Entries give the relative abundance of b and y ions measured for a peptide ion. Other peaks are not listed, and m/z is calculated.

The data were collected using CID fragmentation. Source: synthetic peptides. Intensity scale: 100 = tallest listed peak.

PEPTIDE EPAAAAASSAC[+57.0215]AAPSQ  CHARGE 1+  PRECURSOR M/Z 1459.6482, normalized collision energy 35
<peaks>
582.288 2 = b7,
633.266 3 = y6,
669.320 2 = b8,
704.303 2 = y7,
791.335 16 = y8,
827.389 4 = b10,
878.367 5 = y9,
949.404 9 = y10,
987.420 7 = b11,
1020.441 5 = y11,
1058.457 22 = b12,
1091.479 1 = y12,
1129.494 100 = b13,
1162.516 3 = y13,
1226.547 3 = b14,
1233.553 1 = y14,
1313.579 11 = b15,
1330.606 2 = y15
</peaks>

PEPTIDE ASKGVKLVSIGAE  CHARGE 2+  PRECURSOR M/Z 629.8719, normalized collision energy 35
<peaks>
219.098 8 = y2,
276.119 20 = y3,
287.171 6 = b3,
342.724 3 = b7(2+),
344.193 5 = b4,
389.203 16 = y4,
392.258 4 = b8(2+),
408.745 1 = y8(2+),
435.774 2 = b9(2+),
443.261 49 = b5,
458.279 4 = y9(2+),
476.235 39 = y5,
486.790 2 = y10(2+),
492.316 9 = b10(2+),
520.827 15 = b11(2+),
550.837 30 = y11(2+),
556.345 52 = b12(2+),
571.356 17 = b6,
575.304 13 = y6,
594.353 11 = y12(2+),
684.440 23 = b7,
688.388 11 = y7,
783.509 100 = b8,
816.483 35 = y8,
870.541 34 = b9,
915.551 9 = y9,
972.572 52 = y10,
983.625 74 = b10,
1040.646 20 = b11,
1100.667 2 = y11,
1111.683 17 = b12
</peaks>

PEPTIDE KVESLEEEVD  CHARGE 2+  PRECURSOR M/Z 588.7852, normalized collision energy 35
<peaks>
233.113 8 = y2,
343.690 2 = b6(2+),
357.213 10 = b3,
362.156 2 = y3,
408.211 1 = b7(2+),
444.245 3 = b4,
472.732 33 = b8(2+),
491.198 9 = y4,
522.266 100 = b9(2+),
557.329 17 = b5,
620.241 8 = y5,
686.372 16 = b6,
733.325 1 = y6,
815.415 10 = b7,
820.357 5 = y7,
944.457 51 = b8,
949.400 2 = y8,
1043.526 11 = b9
</peaks>

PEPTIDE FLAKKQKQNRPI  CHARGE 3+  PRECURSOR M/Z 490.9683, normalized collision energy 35
<peaks>
229.155 1 = y2,
261.160 8 = b2,
332.197 1 = b3,
378.230 2 = y6(2+),
385.256 1 = y3,
422.774 10 = b7(2+),
442.259 23 = y7(2+),
460.292 1 = b4,
499.299 4 = y4,
506.307 11 = y8(2+),
570.354 10 = y9(2+),
588.387 2 = b5,
605.873 100 = y10(2+),
621.875 3 = b10(2+),
627.357 9 = y5,
662.415 19 = y11(2+),
755.452 2 = y6,
883.511 1 = y7
</peaks>

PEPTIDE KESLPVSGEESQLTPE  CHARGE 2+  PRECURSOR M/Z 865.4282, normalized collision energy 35
<peaks>
245.113 13 = y2,
258.145 2 = b2,
346.161 11 = y3,
458.261 15 = b4,
459.245 5 = y4,
654.382 14 = b6,
674.336 2 = y6,
692.851 2 = b13(2+),
741.414 6 = b7,
743.375 24 = b14(2+),
791.902 3 = b15(2+),
798.436 2 = b8,
803.378 4 = y7,
927.478 11 = b9,
989.442 4 = y9,
1056.521 5 = b10,
1076.474 8 = y10,
1143.553 2 = b11,
1271.611 6 = b12,
1272.595 28 = y12,
1384.695 19 = b13,
1385.679 20 = y13,
1485.743 100 = b14
</peaks>

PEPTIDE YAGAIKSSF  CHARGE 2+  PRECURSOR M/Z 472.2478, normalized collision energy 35
<peaks>
166.086 6 = y1,
235.108 40 = b2,
253.118 3 = y2,
292.129 8 = b3,
340.150 2 = y3,
355.198 1 = y7(2+),
363.166 20 = b4,
389.708 2 = b8(2+),
390.716 2 = y8(2+),
581.329 32 = y5,
604.345 2 = b6,
652.366 6 = y6,
691.377 4 = b7,
709.388 100 = y7,
778.409 10 = b8,
780.425 8 = y8
</peaks>

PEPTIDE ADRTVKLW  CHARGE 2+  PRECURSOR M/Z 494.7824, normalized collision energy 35
<peaks>
187.071 2 = b2,
205.097 42 = y1,
272.148 4 = b5(2+),
318.181 32 = y2,
336.195 7 = b6(2+),
343.172 3 = b3,
392.737 100 = b7(2+),
401.750 75 = y6(2+),
444.220 2 = b4,
446.276 7 = y3,
459.264 6 = y7(2+),
543.289 12 = b5,
646.392 1 = y5,
671.383 63 = b6,
784.468 45 = b7,
802.493 6 = y6
</peaks>

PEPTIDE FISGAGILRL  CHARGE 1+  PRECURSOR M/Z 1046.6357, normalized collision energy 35
<peaks>
401.287 7 = y3,
514.371 2 = y4,
533.272 15 = b6,
571.393 11 = y5,
642.430 9 = y6,
646.356 33 = b7,
699.451 10 = y7,
759.440 21 = b8,
786.483 7 = y8,
899.567 8 = y9,
915.541 100 = b9
</peaks>

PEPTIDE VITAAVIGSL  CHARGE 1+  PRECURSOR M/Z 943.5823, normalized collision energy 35
<peaks>
456.282 13 = b5,
488.308 5 = y5,
555.350 63 = b6,
559.345 3 = y6,
630.382 3 = y7,
668.434 74 = b7,
725.456 46 = b8,
731.430 7 = y8,
812.488 100 = b9,
844.514 1 = y9
</peaks>

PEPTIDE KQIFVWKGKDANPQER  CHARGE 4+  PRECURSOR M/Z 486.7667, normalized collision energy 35
<peaks>
175.119 7 = y1,
257.161 7 = b2,
265.140 60 = y4(2+),
304.162 10 = y2,
322.162 1 = y5(2+),
370.245 6 = b3,
372.562 3 = b9(3+),
381.535 4 = y10(3+),
401.734 1 = b6(2+),
410.905 1 = b10(3+),
415.194 4 = y7(2+),
432.220 17 = y3,
434.584 4 = b11(3+),
443.562 18 = y11(3+),
465.782 3 = b7(2+),
472.598 6 = b12(3+),
476.585 4 = y12(3+),
494.292 3 = b8(2+),
504.949 4 = b13(3+),
507.752 38 = y9(2+),
517.313 12 = b4,
525.607 6 = y13(3+),
529.273 100 = y4,
547.635 3 = b14(3+),
558.340 1 = b9(2+),
563.302 31 = y14(3+),
571.799 36 = y10(2+),
590.649 8 = b15(3+),
605.988 46 = y15(3+),
616.382 18 = b5,
643.316 25 = y5,
651.372 25 = b11(2+),
664.839 17 = y11(2+),
708.393 22 = b12(2+),
714.353 11 = y6,
787.907 11 = y13(2+),
802.461 6 = b6,
829.380 3 = y7,
1014.496 1 = y9
</peaks>

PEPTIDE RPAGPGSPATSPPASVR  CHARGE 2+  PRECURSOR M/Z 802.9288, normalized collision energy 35
<peaks>
529.309 12 = y5,
623.326 19 = b7,
626.362 50 = y6,
713.394 19 = y7,
715.873 6 = b16(2+),
724.878 19 = y16(2+),
791.416 12 = b9,
892.464 19 = b10,
979.496 100 = b11,
982.532 56 = y10,
1069.564 12 = y11,
1223.638 19 = y13,
1244.638 19 = b14,
1280.659 19 = y14,
1331.670 6 = b15,
1351.696 19 = y15,
1430.739 50 = b16,
1448.749 56 = y16
</peaks>